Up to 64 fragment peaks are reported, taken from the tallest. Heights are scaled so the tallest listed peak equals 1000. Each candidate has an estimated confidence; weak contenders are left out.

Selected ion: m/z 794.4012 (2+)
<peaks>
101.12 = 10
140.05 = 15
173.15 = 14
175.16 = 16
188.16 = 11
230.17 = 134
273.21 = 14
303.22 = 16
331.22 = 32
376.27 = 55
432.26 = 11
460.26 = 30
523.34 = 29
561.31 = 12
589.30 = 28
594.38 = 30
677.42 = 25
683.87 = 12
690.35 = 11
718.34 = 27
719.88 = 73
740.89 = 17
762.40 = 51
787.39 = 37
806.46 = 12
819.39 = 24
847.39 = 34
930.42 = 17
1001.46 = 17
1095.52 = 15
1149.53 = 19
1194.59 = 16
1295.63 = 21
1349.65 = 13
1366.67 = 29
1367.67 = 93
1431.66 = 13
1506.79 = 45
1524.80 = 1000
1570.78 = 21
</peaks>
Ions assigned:
376.27 → y1+ +K(+229.16)
523.34 → y2+ +F
594.38 → y3+ +A
331.22 → b1+ +(+229.16)-T
460.26 → b2+ +E
589.30 → b3+ +E
718.34 → b4+ +E
847.39 → b5+ +E
677.42 → y4-CH4SO+
806.46 → y5-CH4SO+
930.42 → b6-CH4SO+
1001.46 → b7-CH4SO+
303.22 → a1+
432.26 → a2+
561.31 → a3+
690.35 → a4+
819.39 → a5+
762.40 → precursor-CH4SO++
230.17 → whole tag
Matches: {"(+229.16)-TEEEEM(+15.99)AFK(+229.16)": "90%"}
Modified residues: a TMT 6/10/11-plex tag on the N-terminus, oxidation on M6 and a TMT 6/10/11-plex tag on K9
Elemental formula: C63[13C]8H112N12[15N]2O24S
Error: -1.6 ppm
Intensity explained: 28%
Backbone bonds with an ion: 8 of 8
Protein match: CEP250 coiled coil domain-containing protein (NEMVEDRAFT_v1g165346, A7S1K9)
Protein positions: 220-228
Species: Nematostella vectensis
Measured neutral mass: 1586.788 Da

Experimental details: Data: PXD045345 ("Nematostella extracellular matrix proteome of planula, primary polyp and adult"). The material is from Nematostella vectensis. Experimental condition: material: decellularized mesoglea (extracellular matrix). The sample was digested using trypsin. Data were collected on Q Exactive.